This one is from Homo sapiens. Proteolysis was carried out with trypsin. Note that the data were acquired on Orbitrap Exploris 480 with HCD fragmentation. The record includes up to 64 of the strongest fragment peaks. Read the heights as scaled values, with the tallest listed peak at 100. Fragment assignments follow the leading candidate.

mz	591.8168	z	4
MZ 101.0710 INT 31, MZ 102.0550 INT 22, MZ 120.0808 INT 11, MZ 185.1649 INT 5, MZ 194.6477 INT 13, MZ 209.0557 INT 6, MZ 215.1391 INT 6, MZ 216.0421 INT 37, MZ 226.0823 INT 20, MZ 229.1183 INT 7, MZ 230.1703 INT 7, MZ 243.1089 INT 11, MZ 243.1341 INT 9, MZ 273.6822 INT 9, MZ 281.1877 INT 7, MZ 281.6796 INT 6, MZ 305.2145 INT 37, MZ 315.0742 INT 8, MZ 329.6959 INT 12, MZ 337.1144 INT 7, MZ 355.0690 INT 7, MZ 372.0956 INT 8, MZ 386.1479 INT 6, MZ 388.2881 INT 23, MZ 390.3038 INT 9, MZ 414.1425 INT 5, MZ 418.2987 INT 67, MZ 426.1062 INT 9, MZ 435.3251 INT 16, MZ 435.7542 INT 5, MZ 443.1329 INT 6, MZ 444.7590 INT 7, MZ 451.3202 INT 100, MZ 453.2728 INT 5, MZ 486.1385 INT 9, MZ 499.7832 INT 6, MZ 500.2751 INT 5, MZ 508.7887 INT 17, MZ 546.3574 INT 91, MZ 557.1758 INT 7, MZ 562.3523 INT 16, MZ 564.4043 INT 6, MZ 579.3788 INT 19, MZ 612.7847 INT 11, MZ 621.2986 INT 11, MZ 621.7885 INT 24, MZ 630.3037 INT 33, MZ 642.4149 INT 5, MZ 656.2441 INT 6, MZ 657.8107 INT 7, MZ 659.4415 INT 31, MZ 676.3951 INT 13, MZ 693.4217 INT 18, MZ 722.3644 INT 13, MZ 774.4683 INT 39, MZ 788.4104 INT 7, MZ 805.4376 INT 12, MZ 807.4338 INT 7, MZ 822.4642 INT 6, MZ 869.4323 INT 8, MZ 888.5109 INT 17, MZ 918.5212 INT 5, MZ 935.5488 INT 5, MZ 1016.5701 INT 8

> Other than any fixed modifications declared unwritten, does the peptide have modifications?
Yes, the peptide carries a TMTpro tag on the N-terminus, phosphorylation on Y7 and a TMTpro tag on K14.

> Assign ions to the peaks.
451.3202  y1 +K[TMTpro]
579.3788  y2 +Q
693.4217  y3 +N
822.4642  y4 +E
935.5488  y5 +L
418.2987  b1 +[TMTpro]-L
546.3574  b2 +Q
659.4415  b3 +L
774.4683  b4 +D
888.5109  b5 +N
1016.5701  b6 +Q
562.3523  y2-NH3
281.6796  y2-NH3^2
676.3951  y3-NH3
805.4376  y4-NH3
918.5212  y5-NH3
642.4149  b3-NH3
390.3038  a1
215.1391  internal LE-CO
229.1183  internal LD
243.1089  internal NQ
243.1341  internal LE
315.0742  internal Y[Phospho]A
372.0956  internal QY[Phospho]
414.1425  internal Y[Phospho]AV
443.1329  internal QY[Phospho]A
486.1385  internal NQY[Phospho]
557.1758  internal NQY[Phospho]A
101.0710  Q immonium
102.0550  E immonium
216.0421  Y(ph) immonium
305.2145  whole tag

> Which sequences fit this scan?
#1 [TMTpro]-LQLDNQY[Phospho]AVLENQK[TMTpro] 0.99